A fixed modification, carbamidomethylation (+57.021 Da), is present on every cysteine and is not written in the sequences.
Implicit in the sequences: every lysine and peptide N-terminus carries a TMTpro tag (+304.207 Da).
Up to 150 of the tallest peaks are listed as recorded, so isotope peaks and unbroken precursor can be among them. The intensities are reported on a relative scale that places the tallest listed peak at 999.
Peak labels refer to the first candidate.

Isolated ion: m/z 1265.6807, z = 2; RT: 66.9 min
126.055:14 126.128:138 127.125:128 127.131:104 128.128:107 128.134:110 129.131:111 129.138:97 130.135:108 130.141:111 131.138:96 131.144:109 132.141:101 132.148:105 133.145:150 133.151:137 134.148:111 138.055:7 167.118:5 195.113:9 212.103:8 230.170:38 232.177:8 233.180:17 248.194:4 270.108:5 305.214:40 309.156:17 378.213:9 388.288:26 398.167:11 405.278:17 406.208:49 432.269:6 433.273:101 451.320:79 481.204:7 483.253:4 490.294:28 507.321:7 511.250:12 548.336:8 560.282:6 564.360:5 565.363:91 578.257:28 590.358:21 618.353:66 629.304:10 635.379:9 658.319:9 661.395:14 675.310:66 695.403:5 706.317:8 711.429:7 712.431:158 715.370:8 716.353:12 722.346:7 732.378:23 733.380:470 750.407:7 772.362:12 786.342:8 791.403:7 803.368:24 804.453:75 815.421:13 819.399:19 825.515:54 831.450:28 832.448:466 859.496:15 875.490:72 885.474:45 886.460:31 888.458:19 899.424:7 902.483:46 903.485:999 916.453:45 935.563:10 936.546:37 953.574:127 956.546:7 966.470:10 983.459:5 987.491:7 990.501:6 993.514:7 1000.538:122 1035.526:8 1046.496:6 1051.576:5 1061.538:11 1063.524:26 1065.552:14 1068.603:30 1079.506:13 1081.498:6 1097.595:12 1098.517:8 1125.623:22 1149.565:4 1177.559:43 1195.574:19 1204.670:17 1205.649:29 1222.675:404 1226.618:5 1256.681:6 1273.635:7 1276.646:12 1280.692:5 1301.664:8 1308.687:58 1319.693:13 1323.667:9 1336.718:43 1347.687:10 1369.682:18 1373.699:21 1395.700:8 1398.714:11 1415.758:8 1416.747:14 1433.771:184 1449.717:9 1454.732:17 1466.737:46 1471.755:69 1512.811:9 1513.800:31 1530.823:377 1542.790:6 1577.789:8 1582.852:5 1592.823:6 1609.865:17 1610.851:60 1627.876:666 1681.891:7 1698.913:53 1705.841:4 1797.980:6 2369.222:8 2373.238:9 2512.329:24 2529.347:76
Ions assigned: y1 (451.320), y2 (565.363), y3 (712.431), y4 (825.515), y5 (953.574), y6 (1068.603), y7 (1125.623), y8 (1222.675), y9 (1336.718), y10 (1433.771), y11 (1530.823), y12 (1627.876), y13 (1698.913), y14 (1797.980), b1 (433.273), b2 (490.294), b3 (618.353), b4 (733.380), b5 (832.448), b6 (903.485), b7 (1000.538), b8 (1097.595), b10 (1308.687), b13 (1577.789), b14 (1705.841), y2-NH3 (548.336), y3-NH3 (695.403), y5-NH3 (936.546), y6-NH3 (1051.576), y8-H2O (1204.670), y8-NH3 (1205.649), y9-NH3 (1319.693), y10-H2O (1415.758), y10-NH3 (1416.747), y11-H2O (1512.811), y11-NH3 (1513.800), y12-H2O (1609.865), y12-NH3 (1610.851), y13-NH3 (1681.891), b4-H2O (715.370), b4-NH3 (716.353), b5-NH3 (815.421), b6-H2O (885.474), b6-NH3 (886.460), a1 (405.278), a3 (590.358), a5 (804.453), a6 (875.490), a10 (1280.692), prec-H2O^2 (1256.681), int PP-CO (167.118), int PP (195.113), int PN (212.103), int PGD (270.108), int PPN (309.156), int PGDQ (398.167), int PPPN (406.208), int PNPGD (481.204), int PGDQI (511.250), int PPPNPG (560.282), int PPNPGD (578.257), int PGDQIF (658.319), cleaved tag (305.214), reporter ion (126.128), reporter ion (127.125), reporter ion (127.131), reporter ion (128.128), reporter ion (128.134), reporter ion (129.131), reporter ion (129.138), reporter ion (130.135), reporter ion (130.141), reporter ion (131.138), reporter ion (131.144), reporter ion (132.141), reporter ion (132.148), reporter ion (133.145), reporter ion (133.151), reporter ion (134.148)
Assignment: QGQDVAPPPNPGDQIFNK
Chance of being right: 99%
Modified residues: only the fixed ones | Mass error: -0.2 ppm | Explained intensity: 87% | Cleavages seen: 17 of 17 | Organism: Rattus norvegicus | Order not fixed by the main ion series: none

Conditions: The analysed material came from Rattus norvegicus. Sample details: material: hippocampus; time: young adult (8 weeks old at start); tmt mix: ethanol gavage and water gavage rats; fraction: 23. Protease for the digest: trypsin. Instrument: Q Exactive HF.